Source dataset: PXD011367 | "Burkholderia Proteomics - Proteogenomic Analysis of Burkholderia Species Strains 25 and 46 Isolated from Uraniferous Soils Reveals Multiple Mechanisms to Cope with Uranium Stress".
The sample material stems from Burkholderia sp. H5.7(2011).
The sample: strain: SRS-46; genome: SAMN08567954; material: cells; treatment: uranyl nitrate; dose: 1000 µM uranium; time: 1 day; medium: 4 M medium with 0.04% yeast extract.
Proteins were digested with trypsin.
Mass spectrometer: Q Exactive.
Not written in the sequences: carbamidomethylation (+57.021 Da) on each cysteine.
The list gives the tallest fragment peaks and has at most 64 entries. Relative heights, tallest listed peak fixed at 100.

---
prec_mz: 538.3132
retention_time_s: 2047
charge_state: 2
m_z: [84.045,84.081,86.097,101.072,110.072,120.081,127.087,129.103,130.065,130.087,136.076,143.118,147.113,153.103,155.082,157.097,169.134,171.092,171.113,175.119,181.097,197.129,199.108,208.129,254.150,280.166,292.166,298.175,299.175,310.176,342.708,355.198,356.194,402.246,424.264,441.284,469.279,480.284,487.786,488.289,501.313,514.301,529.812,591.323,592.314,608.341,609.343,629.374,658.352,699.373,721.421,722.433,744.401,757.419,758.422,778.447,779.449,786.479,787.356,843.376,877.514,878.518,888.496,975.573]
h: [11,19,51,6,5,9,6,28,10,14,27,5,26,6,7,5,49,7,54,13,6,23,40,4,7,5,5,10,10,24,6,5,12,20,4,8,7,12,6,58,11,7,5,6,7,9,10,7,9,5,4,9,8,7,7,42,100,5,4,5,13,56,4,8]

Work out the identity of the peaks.
171.113 [a2] | 86.097 [imm. L/I] | 778.447 [y7] | 199.108 [b2] | 129.103 [y1-H2O] | 136.076 [imm. Y] | 147.113 [y1] | 310.176 [y2] | 84.081 [imm. K-NH3] | 130.087 [y1-NH3] | 877.514 [y8] | 356.194 [int. GLQG] | 480.284 [y4] | 84.045 [imm. Q-NH3] | 298.175 [b3] | 608.341 [y5] | 254.150 [int. PVG] | 101.072 [imm. Q] | 487.786 [y9 2+] | 181.097 [b2-H2O] | 355.198 [b4] | 292.166 [y2-H2O] | 280.166 [b3-H2O] | 721.421 [y6]

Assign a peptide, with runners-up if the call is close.
- TPVGLQGIYK: near certain

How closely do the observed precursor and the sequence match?
The deviation from the calculated m/z of 538.3109 is +4.2 ppm.

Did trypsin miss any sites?
No missed sites.